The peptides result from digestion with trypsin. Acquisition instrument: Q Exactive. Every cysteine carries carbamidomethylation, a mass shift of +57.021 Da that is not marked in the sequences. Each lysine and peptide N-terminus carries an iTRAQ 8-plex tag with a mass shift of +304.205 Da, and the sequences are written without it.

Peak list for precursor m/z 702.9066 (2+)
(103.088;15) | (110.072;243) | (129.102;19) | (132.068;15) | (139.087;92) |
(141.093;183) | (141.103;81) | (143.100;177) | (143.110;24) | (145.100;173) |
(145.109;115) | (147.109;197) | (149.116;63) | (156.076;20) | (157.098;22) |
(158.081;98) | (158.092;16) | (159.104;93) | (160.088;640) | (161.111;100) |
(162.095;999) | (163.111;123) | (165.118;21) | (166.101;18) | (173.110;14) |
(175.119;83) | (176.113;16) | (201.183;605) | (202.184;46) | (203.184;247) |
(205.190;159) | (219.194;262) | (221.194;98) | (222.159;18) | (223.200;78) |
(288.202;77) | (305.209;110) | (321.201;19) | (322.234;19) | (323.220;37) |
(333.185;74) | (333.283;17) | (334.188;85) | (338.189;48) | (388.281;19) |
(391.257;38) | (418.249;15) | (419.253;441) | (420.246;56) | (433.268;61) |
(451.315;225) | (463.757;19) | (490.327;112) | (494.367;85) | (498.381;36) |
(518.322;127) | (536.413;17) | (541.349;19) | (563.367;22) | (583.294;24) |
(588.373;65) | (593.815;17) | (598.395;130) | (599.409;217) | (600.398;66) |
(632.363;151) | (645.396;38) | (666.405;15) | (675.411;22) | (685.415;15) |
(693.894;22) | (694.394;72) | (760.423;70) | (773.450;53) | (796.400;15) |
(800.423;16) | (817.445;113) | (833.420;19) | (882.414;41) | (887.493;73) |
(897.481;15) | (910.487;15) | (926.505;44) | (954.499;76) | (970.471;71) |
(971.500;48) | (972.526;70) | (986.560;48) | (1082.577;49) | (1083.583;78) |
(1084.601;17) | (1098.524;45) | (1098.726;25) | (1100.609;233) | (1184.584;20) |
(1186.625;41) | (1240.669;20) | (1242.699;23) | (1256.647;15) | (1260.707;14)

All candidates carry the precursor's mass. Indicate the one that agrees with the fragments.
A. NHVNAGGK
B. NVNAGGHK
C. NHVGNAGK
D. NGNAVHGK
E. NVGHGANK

B

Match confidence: 99%
What each peak is: immonium H 110.072; intact tag 305.209; a1 391.257; b1 419.253; y1 451.315; a2 490.327; b2 518.322; y2 588.373; b3 632.363; y3 645.396; p-H2O^2 693.894; p-NH3^2 694.394; b5 760.423; y5 773.450; b6-NH3 800.423; b6 817.445; y6 887.493; a7 926.505; b7 954.499; y7 986.560